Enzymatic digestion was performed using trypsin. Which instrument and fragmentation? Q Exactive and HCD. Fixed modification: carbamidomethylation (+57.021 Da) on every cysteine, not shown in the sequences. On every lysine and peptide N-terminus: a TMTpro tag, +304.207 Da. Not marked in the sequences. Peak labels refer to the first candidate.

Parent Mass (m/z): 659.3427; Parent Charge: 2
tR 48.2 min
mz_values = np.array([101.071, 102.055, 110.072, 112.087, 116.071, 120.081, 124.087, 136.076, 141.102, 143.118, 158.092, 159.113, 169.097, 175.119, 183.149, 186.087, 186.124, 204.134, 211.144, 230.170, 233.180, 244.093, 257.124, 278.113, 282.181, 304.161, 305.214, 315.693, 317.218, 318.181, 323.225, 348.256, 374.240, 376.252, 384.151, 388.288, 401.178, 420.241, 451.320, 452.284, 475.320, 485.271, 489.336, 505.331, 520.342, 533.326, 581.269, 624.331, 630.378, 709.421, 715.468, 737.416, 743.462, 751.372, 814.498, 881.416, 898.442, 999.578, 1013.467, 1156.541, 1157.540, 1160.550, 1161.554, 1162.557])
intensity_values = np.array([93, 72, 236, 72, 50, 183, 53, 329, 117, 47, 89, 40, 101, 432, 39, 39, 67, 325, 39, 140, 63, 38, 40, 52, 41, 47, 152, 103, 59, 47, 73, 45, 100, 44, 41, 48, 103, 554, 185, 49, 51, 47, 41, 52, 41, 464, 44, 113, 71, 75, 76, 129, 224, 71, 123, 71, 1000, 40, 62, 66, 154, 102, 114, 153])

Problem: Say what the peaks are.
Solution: 175.119 [y1], 304.161 [y2], 581.269 [y4], 751.372 [y6], 898.442 [y7], 420.241 [b1], 624.331 [b3], 737.416 [b4], 158.092 [y1-NH3], 401.178 [y3-NH3], 881.416 [y7-NH3], 709.421 [a4], 244.093 [internal NE], 278.113 [internal YN], 318.181 [internal FGL], 102.055 [Imm-E], 112.087 [Imm-R-NH3], 120.081 [Imm-F], 136.076 [Imm-Y], 305.214 [cleaved tag]

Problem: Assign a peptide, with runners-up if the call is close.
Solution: N[+0.9840]FGLYNER
Probability correct: 99%
Alternatives: none found

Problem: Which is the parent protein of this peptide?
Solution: Aspartate aminotransferase, cytoplasmic (GOT1, P17174), residues 260 to 267.

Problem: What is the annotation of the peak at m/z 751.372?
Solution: m/z 751.372 is labelled y6, which refers to the last 6 residues (GLYNER), charge 1+.